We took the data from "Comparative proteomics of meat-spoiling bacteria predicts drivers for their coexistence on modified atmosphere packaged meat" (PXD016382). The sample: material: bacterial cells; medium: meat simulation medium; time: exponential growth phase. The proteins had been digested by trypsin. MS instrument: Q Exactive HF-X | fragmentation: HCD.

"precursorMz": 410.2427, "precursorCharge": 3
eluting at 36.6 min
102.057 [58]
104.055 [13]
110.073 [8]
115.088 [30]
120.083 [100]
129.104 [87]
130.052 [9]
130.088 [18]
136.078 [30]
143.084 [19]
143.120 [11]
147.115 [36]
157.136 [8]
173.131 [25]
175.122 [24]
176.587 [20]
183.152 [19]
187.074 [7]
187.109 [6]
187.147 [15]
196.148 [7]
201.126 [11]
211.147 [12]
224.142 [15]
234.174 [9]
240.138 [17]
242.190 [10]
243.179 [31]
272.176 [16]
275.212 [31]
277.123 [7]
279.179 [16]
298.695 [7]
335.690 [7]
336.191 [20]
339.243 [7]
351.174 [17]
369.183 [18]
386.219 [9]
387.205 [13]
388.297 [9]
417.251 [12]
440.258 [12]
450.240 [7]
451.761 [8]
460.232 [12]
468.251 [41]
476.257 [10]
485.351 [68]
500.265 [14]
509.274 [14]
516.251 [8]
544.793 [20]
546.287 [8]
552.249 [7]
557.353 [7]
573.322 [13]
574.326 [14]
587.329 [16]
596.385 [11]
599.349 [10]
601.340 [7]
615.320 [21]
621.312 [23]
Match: (-17.03)-QKEVFEPIKK (very high)
Chemical formula: C58H93N13O16
Calculated monoisotopic mass: 1227.6863 Da
Precursor mass error: +16.2 ppm
Intensity explained: 51%
Cleavages seen: 8 of 9
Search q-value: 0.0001
Protein: Cysteine--tRNA ligase (cysS, A0A1D2LV38)
Protein positions: 12-21
Taxon: Brochothrix thermosphacta
Order taken from the database: Q1-K2
Ions assigned:
102.057 [58] imm(E)
104.055 [13] unassigned
110.073 [8] unassigned
115.088 [30] unassigned
120.083 [100] imm(F)
129.104 [87] y1-H2O+
130.052 [9] unassigned
130.088 [18] y1-NH3+
136.078 [30] unassigned
143.084 [19] unassigned
143.120 [11] unassigned
147.115 [36] y1+
157.136 [8] unassigned
173.131 [25] unassigned
175.122 [24] unassigned
176.587 [20] unassigned
183.152 [19] unassigned
187.074 [7] unassigned
187.109 [6] unassigned
187.147 [15] unassigned
196.148 [7] unassigned
201.126 [11] unassigned
211.147 [12] unassigned
224.142 [15] unassigned
234.174 [9] unassigned
240.138 [17] b2+
242.190 [10] unassigned
243.179 [31] y4++
272.176 [16] unassigned
275.212 [31] y2+
277.123 [7] unassigned
279.179 [16] unassigned
298.695 [7] y5-H2O++
335.690 [7] unassigned
336.191 [20] unassigned
339.243 [7] internal PIK
351.174 [17] b3-H2O+
369.183 [18] b3+
386.219 [9] unassigned
387.205 [13] unassigned
388.297 [9] y3+
417.251 [12] unassigned
440.258 [12] a4+
450.240 [7] b4-H2O+
451.761 [8] unassigned
460.232 [12] unassigned
468.251 [41] b4+
476.257 [10] unassigned
485.351 [68] y4+
500.265 [14] unassigned
509.274 [14] unassigned
516.251 [8] unassigned
544.793 [20] unassigned
546.287 [8] unassigned
552.249 [7] unassigned
557.353 [7] unassigned
573.322 [13] unassigned
574.326 [14] unassigned
587.329 [16] a5+
596.385 [11] y5-H2O+
599.349 [10] unassigned
601.340 [7] unassigned
615.320 [21] b5+
621.312 [23] unassigned